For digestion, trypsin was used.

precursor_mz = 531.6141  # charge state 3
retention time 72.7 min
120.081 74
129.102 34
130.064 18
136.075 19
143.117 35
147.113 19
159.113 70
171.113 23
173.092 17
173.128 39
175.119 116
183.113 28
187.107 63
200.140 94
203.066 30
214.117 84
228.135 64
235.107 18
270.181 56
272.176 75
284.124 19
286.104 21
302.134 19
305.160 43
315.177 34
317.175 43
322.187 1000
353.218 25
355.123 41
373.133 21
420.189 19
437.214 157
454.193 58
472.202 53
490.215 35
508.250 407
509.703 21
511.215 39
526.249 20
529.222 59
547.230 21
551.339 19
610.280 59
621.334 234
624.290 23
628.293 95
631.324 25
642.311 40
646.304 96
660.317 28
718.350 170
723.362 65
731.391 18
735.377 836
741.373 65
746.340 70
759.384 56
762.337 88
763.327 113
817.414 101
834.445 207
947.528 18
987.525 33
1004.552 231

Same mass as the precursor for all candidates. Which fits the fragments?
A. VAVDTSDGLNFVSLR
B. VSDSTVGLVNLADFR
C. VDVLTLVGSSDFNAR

B.

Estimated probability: 0.99
Identified fragments: y2 322.187, y6 735.377, y4 508.250, y5 621.334, y9 1004.552, y7 834.445, y6-NH3 718.350, y3 437.214, y1 175.119, y7-NH3 817.414, b7 646.304, b7-H2O 628.293, internal NL-CO 200.140, internal VN 214.117, imm F 120.081, a2 159.113, b8-H2O 741.373, internal NL 228.135, b2 187.107, b8 759.384, internal VGL 270.181, b5-H2O 472.202, y2-NH3 305.160, internal GL-CO 143.117, b5 490.215, y9-NH3 987.525, internal SD 203.066, internal GL 171.113, b3 302.134, b3-H2O 284.124, y3-NH3 420.189, a8 731.391, y8 947.528